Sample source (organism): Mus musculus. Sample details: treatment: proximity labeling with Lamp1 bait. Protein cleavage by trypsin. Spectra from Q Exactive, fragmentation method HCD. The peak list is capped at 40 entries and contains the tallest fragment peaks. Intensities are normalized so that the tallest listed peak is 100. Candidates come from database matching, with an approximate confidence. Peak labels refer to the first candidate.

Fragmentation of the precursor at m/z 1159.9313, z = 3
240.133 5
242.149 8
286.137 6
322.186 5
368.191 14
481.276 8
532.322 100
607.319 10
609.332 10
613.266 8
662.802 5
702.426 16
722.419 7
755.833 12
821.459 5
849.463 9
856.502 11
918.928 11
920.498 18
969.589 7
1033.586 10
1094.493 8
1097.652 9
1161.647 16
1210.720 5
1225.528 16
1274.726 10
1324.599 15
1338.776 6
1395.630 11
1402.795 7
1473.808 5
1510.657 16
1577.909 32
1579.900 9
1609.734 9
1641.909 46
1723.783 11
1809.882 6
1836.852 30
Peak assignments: 322.186 = y2, 532.322 = y4, 702.426 = y6, 849.463 = y7, 920.498 = y8, 1033.586 = y9, 1161.647 = y10, 1274.726 = y11, 1402.795 = y12, 1473.808 = y13, 1641.909 = y15, 821.459 = y15^2+, 242.149 = b2, 607.319 = b5, 1094.493 = b9, 1225.528 = b10, 613.266 = b10^2+, 1324.599 = b11, 662.802 = b11^2+, 1395.630 = b12, 1510.657 = b13, 755.833 = b13^2+, 1609.734 = b14, 1723.783 = b15, 1836.852 = b16, 918.928 = b16^2+, 856.502 = y8-CH4SO, 969.589 = y9-CH4SO, 1210.720 = y11-CH4SO, 1338.776 = y12-CH4SO, 1577.909 = y15-CH4SO, 240.133 = internal-PAA, 286.137 = internal-VAD, 368.191 = internal-PAAQ, 481.276 = internal-PAAQL, 609.332 = internal-PAAQLQ
Ranking:
#1 LQVEHPC(cam)TEMVADVNLPAAQLQIAM(ox)GIPLFR (99%)
Error: +2.9 ppm | Protein match: Acetyl-CoA carboxylase 1 (Acaca, Q5SWU9) | Residues: 441-471 | Observed mass: 3476.772 Da | Residues the ladder does not order: L1-Q2, V3-H5, P6-E9, P17-A18, G26-I27, P28-L29, F30-R31